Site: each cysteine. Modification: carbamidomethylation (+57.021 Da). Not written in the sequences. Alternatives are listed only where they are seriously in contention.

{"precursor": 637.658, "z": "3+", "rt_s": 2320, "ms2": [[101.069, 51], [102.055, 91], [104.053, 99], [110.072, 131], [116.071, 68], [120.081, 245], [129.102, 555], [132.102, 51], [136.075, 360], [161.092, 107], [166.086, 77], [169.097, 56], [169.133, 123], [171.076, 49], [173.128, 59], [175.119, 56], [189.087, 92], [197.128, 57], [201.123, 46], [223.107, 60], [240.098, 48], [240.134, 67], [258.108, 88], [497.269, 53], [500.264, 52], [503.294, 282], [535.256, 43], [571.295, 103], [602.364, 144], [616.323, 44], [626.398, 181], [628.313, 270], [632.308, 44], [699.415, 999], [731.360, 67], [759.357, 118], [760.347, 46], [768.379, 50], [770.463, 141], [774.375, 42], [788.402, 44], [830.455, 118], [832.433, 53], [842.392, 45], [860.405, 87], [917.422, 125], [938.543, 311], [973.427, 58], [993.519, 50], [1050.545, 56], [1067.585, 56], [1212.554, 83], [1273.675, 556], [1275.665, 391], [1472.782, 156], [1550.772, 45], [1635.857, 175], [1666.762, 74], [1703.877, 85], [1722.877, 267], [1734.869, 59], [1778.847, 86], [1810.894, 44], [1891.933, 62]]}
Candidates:
#1 TSSYGGYKEPAAPVSIQR, probability 99%
Modifications: none
Calculated mass: 1909.9534 Da
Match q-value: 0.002
Protein: LIM and SH3 domain protein 1 (Lasp1, Q61792)
Observed mass: 1909.952 Da
Order not shown by the fragments: T1-S2, G5-K8, P10-A12, S15-Q17
Peak annotations:
  699.415 y6
  136.075 immonium Y
  938.543 y9
  503.294 y4
  1722.877 y16
  1635.857 y15
  1472.782 y14
  602.364 y5
  169.133 int. PV-CO
  161.092 a2
  189.087 b2
  102.055 immonium E
  258.108 b3-H2O
  1212.554 b12
  240.134 int. PAA
  173.128 int. SI-CO
  973.427 b9
  197.128 int. PV
  1067.585 y10
  175.119 y1
  169.097 int. PA
  171.076 b2-H2O
  201.123 int. SI

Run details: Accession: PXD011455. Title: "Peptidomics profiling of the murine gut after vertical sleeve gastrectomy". The analysed material came from Mus musculus. The study asks whether raised plasma GLP-1 and PYY after bariatric surgery come from changes in gut hormone production. Peptides were profiled in stomach, intestinal regions and pancreas of mice after vertical sleeve gastrectomy or sham surgery. The sample: extract: 80% acetonitrile supernatant, HLB solid phase extraction, reduced and alkylated peptides. No protease step here; the peptides were measured undigested. Acquisition instrument: Q Exactive.